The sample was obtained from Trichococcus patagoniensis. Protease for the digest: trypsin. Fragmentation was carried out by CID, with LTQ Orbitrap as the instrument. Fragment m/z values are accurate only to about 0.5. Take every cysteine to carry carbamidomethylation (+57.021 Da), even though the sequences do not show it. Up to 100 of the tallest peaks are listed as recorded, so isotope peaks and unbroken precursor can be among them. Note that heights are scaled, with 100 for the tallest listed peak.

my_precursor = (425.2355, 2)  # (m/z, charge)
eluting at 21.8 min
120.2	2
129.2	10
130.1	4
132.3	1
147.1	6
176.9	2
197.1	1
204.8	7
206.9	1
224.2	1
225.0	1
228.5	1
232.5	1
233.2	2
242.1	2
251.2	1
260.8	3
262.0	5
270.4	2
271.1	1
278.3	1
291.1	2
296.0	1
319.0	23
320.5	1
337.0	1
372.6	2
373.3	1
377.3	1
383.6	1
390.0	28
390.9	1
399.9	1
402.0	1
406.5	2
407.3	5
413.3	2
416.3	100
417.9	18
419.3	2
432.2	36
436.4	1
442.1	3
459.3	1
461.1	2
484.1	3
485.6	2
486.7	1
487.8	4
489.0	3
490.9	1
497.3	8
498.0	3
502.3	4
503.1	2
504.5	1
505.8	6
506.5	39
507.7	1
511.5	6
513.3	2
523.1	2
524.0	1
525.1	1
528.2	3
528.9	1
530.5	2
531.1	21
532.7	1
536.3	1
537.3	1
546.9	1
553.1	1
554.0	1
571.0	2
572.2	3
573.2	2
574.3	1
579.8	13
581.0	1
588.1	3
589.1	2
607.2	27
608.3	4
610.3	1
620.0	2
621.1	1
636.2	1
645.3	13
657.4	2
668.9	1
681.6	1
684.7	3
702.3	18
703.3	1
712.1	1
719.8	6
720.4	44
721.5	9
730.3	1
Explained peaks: 432.2 [y4]; 645.3 [y7]; 702.3 [y8]; 204.8 [b2]; 176.9 [a2]; 319.0 [y3 or b4]; 531.1 [b6 or y5]; 416.3 [precursor-H2O++]; 703.3 [y8 isotope]
Top hit: FGGGVLGSR (80%); alternatively FGNVLGSR (15%)
Precursor neutral mass: 848.456 Da